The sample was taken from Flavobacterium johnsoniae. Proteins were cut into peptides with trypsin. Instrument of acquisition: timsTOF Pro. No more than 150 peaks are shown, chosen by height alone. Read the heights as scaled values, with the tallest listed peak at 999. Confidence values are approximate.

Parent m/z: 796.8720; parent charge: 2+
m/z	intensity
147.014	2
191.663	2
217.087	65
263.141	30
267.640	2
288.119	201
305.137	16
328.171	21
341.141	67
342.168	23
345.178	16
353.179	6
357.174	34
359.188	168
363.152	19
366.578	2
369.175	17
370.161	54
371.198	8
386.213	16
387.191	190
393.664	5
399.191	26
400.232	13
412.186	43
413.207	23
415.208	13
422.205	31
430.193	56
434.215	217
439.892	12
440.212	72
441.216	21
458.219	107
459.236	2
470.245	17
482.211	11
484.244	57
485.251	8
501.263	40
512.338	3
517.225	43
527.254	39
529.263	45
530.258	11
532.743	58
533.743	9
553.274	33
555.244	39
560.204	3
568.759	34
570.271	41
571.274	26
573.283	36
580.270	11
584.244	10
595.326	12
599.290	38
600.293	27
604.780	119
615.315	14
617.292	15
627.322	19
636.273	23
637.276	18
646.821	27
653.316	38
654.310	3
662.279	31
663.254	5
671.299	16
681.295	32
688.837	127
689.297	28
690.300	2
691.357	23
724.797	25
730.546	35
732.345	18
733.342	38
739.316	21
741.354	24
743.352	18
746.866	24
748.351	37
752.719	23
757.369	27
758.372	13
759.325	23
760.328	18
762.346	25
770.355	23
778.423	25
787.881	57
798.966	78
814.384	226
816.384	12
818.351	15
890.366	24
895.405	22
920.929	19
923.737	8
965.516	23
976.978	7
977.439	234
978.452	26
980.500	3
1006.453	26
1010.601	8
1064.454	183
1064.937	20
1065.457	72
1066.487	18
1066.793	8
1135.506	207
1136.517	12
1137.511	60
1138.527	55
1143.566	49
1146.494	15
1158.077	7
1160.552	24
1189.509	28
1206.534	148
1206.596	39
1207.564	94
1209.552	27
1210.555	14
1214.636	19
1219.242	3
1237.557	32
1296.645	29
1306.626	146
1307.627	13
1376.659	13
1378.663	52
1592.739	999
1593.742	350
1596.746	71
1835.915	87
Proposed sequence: SEAVAASYGWHGAMR
Match confidence: near certain, 99%
PTMs: none
Explained intensity: 55%
Bonds covered: 9 of 14
Measured neutral mass: 1591.729 Da
Peptide ends: one end was not made by the enzyme
Residues whose order the peaks leave open: S1-E2, W10-H11, G12-R15
Identified fragments: b3 at 288.119, y3-18 at 359.188, b4-18 at 369.175, b4 at 387.191, y4 at 434.215, b5-18 at 440.212, b5-18 iso1 at 441.216, b5 at 458.219, b6 at 529.263, y9^2 at 532.743, b11^2 at 580.270, y12^2 at 653.316, y13^2 at 688.837, y6 at 757.369, y6 iso1 at 758.372, y7 at 814.384, y8 at 977.439, y9 at 1064.454, y9 iso1 at 1065.457, y10 at 1135.506, y10 iso1 at 1136.517, y11-17 at 1189.509, y11 at 1206.534, y13 at 1376.659, p at 1592.739, p iso1 at 1593.742